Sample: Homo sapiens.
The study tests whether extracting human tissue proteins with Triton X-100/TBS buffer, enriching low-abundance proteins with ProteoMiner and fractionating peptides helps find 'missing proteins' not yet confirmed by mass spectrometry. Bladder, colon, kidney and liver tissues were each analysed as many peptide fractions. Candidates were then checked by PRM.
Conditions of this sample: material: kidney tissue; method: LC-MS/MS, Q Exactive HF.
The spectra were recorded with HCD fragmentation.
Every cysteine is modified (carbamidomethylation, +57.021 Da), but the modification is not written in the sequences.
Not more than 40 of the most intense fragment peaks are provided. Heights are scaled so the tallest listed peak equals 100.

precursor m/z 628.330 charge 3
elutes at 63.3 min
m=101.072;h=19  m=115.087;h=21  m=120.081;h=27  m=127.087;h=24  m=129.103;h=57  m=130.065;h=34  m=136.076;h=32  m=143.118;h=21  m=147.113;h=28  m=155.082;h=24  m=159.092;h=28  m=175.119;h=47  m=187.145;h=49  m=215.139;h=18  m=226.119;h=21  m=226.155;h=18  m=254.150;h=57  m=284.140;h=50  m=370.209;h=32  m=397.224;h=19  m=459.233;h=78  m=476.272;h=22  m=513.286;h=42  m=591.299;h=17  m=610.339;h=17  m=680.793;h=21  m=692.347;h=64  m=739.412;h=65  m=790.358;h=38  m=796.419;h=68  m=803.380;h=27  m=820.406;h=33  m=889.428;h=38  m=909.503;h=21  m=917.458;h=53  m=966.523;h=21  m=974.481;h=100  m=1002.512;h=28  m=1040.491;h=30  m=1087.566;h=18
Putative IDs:
* KVGPMPWLGPQTDESIK	0.99
Molecular formula: C85H135N21O25S | Theoretical neutral mass: 1881.9659 Da | Matched intensity: 64% | Cleavages seen: 10 of 16 | Source protein: Ferrochelatase, mitochondrial (FECH, P22830) | Protein positions: 304-320 | Taxon: Homo sapiens | Measured neutral mass: 1881.968 Da | Residues the ladder does not order: K1-M5, E14-I16
Assignments:
  101.072 Imm-Q
  127.087 int GP-CO
  129.103 y1-H2O
  147.113 y1
  155.082 int GP
  159.092 Imm-W
  226.119 int PQ
  254.150 int VGP
  284.140 int PW
  397.224 int PWL
  459.233 y8^2
  476.272 y4
  513.286 b5
  591.299 y5
  610.339 b6
  692.347 y6
  796.419 b7
  803.380 y7-NH3
  820.406 y7
  909.503 b8
  917.458 y8
  966.523 b9
  974.481 y9
  1087.566 y10